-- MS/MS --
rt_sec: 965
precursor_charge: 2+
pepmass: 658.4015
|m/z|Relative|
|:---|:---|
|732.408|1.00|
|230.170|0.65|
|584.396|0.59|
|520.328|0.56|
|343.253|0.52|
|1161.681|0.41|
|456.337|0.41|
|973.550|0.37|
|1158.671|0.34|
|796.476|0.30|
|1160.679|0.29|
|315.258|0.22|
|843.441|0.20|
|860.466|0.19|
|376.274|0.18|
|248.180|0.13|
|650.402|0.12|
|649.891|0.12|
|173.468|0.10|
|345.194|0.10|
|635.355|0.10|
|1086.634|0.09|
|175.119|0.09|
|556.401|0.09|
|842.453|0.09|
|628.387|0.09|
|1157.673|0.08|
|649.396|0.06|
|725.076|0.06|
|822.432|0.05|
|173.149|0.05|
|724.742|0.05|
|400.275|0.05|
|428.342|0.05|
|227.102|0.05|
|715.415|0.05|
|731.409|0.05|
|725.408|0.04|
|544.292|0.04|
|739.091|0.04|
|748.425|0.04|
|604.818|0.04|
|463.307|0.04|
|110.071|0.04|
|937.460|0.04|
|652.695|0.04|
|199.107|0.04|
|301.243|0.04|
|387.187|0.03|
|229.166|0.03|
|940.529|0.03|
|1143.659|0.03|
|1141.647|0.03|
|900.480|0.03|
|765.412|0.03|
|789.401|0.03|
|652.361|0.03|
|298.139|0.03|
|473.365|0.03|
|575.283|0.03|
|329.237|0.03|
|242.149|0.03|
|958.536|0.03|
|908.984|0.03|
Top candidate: (tmt)-IIQPDGSK(tmt) (99%)
Precursor error: -2.2 ppm; Share of listed intensity explained: 65%; Bond coverage: 7 of 7; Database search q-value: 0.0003; Protein: Pyruvate dehydrogenase complex protein X component, mitochondrial (CTHT_0025050, G0S5Q0); Taxon: Chaetomium thermophilum; Neutral mass: 1314.788 Da; Residues the ladder does not order: none
Explained peaks: intact tag = 230.170 | int(IQ) = 242.149 | a1 = 315.258 | b1 = 343.253 | y1 = 376.274 | a2 = 428.342 | b2 = 456.337 | y2 = 463.307 | y3 = 520.328 | a3 = 556.401 | b3 = 584.396 | y4 = 635.355 | parent-H2O++ = 649.396 | parent-NH3++ = 649.891 | y5 = 732.408 | b5 = 796.476 | y6-H2O = 842.453 | y6-NH3 = 843.441 | y6 = 860.466 | b7 = 940.529 | y7 = 973.550

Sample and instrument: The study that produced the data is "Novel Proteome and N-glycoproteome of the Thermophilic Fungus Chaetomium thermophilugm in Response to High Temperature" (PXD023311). The specimen is from Thermochaetoides thermophila. Digestion was done with trypsin. The fragmentation method was HCD, and the measurements were made on Q Exactive Plus.